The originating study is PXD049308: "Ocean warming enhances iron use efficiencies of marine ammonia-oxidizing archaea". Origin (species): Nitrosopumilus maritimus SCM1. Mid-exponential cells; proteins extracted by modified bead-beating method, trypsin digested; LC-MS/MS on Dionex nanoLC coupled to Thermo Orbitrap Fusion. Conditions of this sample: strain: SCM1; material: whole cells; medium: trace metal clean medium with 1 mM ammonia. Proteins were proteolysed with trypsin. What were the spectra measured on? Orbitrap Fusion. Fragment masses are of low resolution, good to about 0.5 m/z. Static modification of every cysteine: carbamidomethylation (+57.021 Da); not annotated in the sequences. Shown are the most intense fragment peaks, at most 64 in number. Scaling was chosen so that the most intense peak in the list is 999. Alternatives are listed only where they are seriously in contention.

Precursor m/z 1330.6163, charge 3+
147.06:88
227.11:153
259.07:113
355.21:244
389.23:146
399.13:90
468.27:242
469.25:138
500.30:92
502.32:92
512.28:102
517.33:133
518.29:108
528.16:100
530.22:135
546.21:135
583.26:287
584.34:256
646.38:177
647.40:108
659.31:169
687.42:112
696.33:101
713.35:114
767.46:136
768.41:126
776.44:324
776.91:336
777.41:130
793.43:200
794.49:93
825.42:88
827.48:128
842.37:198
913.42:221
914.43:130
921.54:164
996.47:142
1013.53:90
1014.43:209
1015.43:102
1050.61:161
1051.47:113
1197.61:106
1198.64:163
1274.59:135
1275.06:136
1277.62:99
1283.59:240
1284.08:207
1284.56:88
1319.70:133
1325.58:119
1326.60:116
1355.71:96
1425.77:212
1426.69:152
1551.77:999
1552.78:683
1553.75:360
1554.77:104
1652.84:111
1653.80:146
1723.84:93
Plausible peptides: {"ESAEELPQELDLAPELEDEEATPEQFEQFEQLEK": 0.99}
Elemental formula: C173H261N39O69 | Monoisotopic mass: 3988.8113 Da | Error: +3.9 ppm | Explained intensity: 45% | Bonds covered: 16 of 33 | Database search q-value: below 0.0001 | Protein: DUF5679 domain-containing protein (Nmar_1591, A9A609) | Organism: Nitrosopumilus maritimus | Measured neutral mass: 3988.827 Da
Annotated peaks: 147.06 -> y1; 389.23 -> y3; 517.33 -> y4; 646.38 -> y5; 793.43 -> y6; 921.54 -> y7; 1050.61 -> y8; 1197.61 -> y9; 1325.58 -> y10; 1551.77 -> y12; 1652.84 -> y13; 1723.84 -> y14; 546.21 -> b5; 659.31 -> b6; 1013.53 -> b9; 1425.77 -> b13; 500.30 -> y4-17; 399.13 -> b4-18; 528.16 -> b5-18; 259.07 -> y2-17 or y4^2; 776.44 -> y12^2 or y6-17; 794.49 -> y6 isotope; 1051.47 -> y8 isotope; 1326.60 -> y10 isotope; 1426.69 -> b13 isotope; 1552.78 -> y12 isotope